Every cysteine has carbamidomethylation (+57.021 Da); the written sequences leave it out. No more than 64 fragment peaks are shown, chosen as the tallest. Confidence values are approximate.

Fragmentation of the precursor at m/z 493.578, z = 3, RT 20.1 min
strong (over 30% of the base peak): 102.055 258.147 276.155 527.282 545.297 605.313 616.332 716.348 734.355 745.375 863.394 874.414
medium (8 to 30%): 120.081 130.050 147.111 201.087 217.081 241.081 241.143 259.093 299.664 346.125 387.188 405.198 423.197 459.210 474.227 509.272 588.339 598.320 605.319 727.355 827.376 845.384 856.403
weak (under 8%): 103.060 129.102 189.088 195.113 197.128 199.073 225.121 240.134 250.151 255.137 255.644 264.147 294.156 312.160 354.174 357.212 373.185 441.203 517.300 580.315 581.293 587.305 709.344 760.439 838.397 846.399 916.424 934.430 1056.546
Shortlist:
- KLDSTAEELSEEK [0.99]
Intensity explained: 85% | Bonds covered: 8 of 12 | Measured neutral mass: 1477.712 Da | Order not shown by the fragments: K1-D3, S4-T5, L9-S10
Fragment annotation:
ion	m/z
immonium E	102.055
immonium E iso1	103.060
y1-H2O	129.102
y1	147.111
int(ST)	189.088
int(AE)	201.087
int(SE)	217.081
int(EE-H2O)	241.081
y2-H2O	258.147
int(EE)	259.093
b5-H2O++	264.147
y2	276.155
y5-H2O++	294.156
b6-H2O++	299.664
int(SEE)	346.125
b3	357.212
b7++	373.185
y3-H2O	387.188
y3	405.198
y7-H2O++	423.197
y8-NH3++	459.210
y4-H2O	474.227
a5	517.300
b5-H2O	527.282
b5	545.297
y5-H2O	587.305
b6-H2O	598.320
y5	605.313
b6	616.332
y6-H2O	716.348
b7-H2O	727.355
y6	734.355
b7	745.375
y7-H2O	845.384
b8-H2O	856.403
y7	863.394
b8	874.414
y8-H2O	916.424
y8	934.430

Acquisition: organism=Cicer arietinum. The proteins were cleaved with trypsin. Instrument used: TripleTOF 6600.